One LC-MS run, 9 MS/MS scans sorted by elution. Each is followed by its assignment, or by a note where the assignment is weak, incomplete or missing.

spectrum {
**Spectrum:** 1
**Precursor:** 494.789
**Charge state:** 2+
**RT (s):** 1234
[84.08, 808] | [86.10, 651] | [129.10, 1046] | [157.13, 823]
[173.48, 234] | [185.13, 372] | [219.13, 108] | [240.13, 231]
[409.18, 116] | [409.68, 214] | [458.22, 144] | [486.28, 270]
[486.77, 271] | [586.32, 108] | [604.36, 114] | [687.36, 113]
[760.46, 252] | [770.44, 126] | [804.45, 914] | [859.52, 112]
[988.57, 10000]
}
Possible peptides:
  LAEAKEKLS, very low
  AIAEKEKTV, very low
  LAAEKEKIS, very low
Precursor neutral mass: 987.563 Da
Fragment annotation under the best match:
219.13 → y2
604.36 → y5
804.45 → y7
185.13 → b2
770.44 → b7
157.13 → a2
988.57 → prec
84.08 → K-NH3 immonium
86.10 → L/I immonium

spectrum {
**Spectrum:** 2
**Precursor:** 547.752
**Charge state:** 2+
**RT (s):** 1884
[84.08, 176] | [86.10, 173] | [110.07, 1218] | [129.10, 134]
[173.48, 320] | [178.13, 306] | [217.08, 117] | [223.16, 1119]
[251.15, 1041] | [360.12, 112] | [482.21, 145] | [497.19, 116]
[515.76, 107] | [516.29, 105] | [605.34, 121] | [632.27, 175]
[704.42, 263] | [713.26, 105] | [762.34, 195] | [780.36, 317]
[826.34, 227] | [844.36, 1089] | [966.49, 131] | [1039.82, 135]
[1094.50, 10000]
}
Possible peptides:
  HLPDM[Oxidation]HSEL, medium
Precursor neutral mass: 1093.489 Da
Fragment annotation:
632.27 → y5
844.36 → y7
251.15 → b2
482.21 → b8++
826.34 → y7-H2O
223.16 → a2
515.76 → prec-CH4SO++
360.12 → internal-PDM[Oxidation]
713.26 → internal-PDM[Oxidation]HSE
86.10 → L/I immonium
110.07 → H immonium

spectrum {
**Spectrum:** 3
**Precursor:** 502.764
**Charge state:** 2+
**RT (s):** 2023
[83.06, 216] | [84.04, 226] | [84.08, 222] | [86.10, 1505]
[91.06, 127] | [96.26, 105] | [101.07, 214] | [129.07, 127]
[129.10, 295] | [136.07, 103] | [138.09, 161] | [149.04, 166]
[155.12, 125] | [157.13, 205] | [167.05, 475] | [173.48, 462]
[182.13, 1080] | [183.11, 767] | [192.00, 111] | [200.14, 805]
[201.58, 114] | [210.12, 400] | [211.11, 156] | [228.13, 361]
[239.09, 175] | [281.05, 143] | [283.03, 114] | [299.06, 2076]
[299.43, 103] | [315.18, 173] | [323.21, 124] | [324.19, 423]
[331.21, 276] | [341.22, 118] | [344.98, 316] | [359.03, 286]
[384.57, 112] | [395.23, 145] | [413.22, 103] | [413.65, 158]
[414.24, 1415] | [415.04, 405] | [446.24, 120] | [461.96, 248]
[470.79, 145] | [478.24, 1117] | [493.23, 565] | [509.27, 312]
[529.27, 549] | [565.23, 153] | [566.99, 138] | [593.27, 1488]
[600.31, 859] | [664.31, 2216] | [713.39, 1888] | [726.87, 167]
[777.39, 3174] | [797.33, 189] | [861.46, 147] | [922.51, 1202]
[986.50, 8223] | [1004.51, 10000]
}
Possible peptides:
  QVLADM[Oxidation]RGV, high
Precursor neutral mass: 1003.513 Da; Order taken from the database: Q1-V2, R7-V9
Fragment annotation:
331.21 → y3
478.24 → y4
593.27 → y5
664.31 → y6
777.39 → y7
228.13 → b2
341.22 → b3
414.24 → y4-CH4SO
529.27 → y5-CH4SO
600.31 → y6-CH4SO
713.39 → y7-CH4SO
210.12 → b2-H2O
211.11 → b2-NH3
323.21 → b3-H2O
324.19 → b3-NH3
395.23 → b4-NH3
509.27 → b5-H2O
101.07 → a1
200.14 → a2
1004.51 → prec
84.04 → Q-NH3 immonium
86.10 → L/I immonium

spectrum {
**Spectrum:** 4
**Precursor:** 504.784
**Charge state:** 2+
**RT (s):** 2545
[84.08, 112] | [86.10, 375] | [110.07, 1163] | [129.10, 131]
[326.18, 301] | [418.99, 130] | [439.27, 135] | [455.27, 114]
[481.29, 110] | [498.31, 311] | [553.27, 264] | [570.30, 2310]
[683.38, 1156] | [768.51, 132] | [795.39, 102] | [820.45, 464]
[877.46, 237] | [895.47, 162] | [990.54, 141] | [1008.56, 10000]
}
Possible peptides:
  RVEANLHGL, fairly high
Precursor neutral mass: 1007.553 Da; Order taken from the database: R1-N5
Fragment annotation:
326.18 → y3
439.27 → y4
570.30 → b5
683.38 → b6
820.45 → b7
877.46 → b8
553.27 → b5-NH3
1008.56 → prec
86.10 → L/I immonium
110.07 → H immonium

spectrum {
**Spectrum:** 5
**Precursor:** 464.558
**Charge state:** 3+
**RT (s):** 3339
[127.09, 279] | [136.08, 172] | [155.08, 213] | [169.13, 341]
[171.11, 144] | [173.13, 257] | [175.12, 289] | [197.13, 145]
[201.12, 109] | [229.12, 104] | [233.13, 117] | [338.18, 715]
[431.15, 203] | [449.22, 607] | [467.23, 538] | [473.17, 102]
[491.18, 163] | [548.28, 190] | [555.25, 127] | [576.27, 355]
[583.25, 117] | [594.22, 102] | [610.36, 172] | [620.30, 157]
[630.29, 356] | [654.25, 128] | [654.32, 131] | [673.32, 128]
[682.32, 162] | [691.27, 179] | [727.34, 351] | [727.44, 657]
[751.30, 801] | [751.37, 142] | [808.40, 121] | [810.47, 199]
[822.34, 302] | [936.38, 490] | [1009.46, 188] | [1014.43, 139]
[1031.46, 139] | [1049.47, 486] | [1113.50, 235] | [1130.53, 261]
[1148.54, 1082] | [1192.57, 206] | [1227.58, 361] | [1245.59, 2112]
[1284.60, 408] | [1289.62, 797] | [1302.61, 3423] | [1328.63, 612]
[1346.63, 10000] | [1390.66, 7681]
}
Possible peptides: no peptide assigned
Precursor neutral mass: 1390.652 Da

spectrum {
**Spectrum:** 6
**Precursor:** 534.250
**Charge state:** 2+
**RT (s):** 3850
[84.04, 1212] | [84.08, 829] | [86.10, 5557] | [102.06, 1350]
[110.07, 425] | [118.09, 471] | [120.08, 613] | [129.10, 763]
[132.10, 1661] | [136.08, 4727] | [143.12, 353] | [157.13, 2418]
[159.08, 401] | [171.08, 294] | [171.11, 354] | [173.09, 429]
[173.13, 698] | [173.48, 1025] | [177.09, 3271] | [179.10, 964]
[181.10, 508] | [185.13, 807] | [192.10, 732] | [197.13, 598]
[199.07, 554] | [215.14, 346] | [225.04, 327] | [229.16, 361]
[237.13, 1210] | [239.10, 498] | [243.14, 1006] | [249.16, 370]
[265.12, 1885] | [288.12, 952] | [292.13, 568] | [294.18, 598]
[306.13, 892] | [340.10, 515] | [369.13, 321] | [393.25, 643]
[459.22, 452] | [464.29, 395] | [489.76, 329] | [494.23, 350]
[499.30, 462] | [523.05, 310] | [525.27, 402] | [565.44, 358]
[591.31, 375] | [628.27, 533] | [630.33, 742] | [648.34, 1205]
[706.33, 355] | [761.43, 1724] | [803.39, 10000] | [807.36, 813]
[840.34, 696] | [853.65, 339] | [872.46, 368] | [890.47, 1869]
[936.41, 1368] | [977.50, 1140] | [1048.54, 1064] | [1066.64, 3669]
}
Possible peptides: not identified
Precursor neutral mass: 1066.485 Da

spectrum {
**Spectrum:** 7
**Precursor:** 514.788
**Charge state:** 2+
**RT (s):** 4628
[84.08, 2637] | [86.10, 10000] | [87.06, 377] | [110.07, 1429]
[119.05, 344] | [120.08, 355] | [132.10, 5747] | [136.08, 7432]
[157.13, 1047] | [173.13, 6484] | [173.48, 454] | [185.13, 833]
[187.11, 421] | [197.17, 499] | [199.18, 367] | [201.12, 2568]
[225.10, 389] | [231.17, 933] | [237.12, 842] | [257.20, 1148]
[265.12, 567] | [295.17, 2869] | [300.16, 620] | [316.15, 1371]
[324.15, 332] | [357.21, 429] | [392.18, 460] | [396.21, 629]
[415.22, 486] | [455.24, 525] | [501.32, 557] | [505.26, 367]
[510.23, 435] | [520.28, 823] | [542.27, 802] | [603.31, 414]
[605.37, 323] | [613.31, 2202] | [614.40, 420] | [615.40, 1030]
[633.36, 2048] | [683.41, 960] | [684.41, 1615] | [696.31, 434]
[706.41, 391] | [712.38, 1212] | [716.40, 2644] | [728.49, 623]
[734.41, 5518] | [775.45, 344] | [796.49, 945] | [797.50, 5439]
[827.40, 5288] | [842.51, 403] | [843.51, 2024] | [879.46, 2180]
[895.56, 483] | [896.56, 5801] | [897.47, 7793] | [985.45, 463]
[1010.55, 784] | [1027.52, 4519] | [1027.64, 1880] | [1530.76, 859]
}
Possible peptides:
  KLDYITYL, fairly high
Precursor neutral mass: 1027.561 Da; Order taken from the database: K1-D3
Fragment annotation:
132.10 → y1
295.17 → y2
396.21 → y3
357.21 → b3
520.28 → b4
633.36 → b5
734.41 → b6
897.47 → b7
716.40 → b6-H2O
879.46 → b7-H2O
605.37 → a5
706.41 → a6
237.12 → internal-TY-CO
265.12 → internal-TY
392.18 → internal-LDY
84.08 → K-NH3 immonium
86.10 → L/I immonium
136.08 → Y immonium
Probable second peptide in the scan: SLDVASHWL, 2+, precursor 514.27. Ions: b2 201.12, b3 316.15, b4 415.22, y3 455.24, y4 542.27, y5 613.31, y6 712.38, y7 827.40

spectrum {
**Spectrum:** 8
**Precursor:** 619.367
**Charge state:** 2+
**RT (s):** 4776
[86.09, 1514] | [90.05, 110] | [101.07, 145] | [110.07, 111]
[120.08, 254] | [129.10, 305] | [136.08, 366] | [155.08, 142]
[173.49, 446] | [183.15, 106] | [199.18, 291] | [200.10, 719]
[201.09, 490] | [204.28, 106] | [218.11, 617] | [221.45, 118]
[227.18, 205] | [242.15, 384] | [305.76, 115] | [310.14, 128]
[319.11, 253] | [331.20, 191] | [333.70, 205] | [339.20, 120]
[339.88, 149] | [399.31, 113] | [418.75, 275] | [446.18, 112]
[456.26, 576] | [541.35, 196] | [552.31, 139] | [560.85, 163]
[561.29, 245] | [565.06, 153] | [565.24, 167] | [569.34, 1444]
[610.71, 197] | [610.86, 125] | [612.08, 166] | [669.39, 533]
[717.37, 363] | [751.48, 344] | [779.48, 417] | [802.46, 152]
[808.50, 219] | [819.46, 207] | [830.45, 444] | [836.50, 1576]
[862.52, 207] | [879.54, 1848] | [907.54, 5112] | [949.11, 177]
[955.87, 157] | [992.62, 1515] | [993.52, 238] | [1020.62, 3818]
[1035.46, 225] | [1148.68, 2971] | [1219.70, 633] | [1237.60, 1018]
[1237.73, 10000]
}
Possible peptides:
  RLGELPLGALQA, high
Precursor neutral mass: 1236.719 Da; Order taken from the database: R1-E4
Fragment annotation:
90.05 → y1
218.11 → y2
331.20 → y3
669.39 → y7
456.26 → b4
569.34 → b5
333.70 → b6++
779.48 → b7
836.50 → b8
418.75 → b8++
907.54 → b9
1020.62 → b10
1148.68 → b11
200.10 → y2-H2O
201.09 → y2-NH3
552.31 → b5-NH3
541.35 → a5
751.48 → a7
808.50 → a8
879.54 → a9
992.62 → a10
610.86 → prec-NH3++
1237.73 → prec
242.15 → internal-LQ
339.20 → internal-PLGA
86.09 → L/I immonium
101.07 → Q immonium

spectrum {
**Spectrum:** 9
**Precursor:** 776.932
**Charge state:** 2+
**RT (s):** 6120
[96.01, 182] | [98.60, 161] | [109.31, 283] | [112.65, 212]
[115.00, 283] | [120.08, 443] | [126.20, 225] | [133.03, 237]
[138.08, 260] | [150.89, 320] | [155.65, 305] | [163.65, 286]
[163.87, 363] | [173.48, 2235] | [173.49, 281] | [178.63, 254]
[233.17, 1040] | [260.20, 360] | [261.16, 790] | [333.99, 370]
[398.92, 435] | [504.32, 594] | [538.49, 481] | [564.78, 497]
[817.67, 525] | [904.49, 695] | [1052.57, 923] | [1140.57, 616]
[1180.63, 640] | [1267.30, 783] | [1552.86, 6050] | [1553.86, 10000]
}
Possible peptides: no confident match
Precursor neutral mass: 1551.849 Da

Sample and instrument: The analysed material came from Homo sapiens. The sample: run type: fraction series; strain: SK-N-MC expressing HLA-A*02:01; material: cells; health: Ewing sarcoma; treatment: untreated; extract: HLA class I peptides (bb7.2 immunoprecipitation); fraction: 8. A protease was not used on the sample before the peptides were measured. The mass spectrometer was Orbitrap Fusion.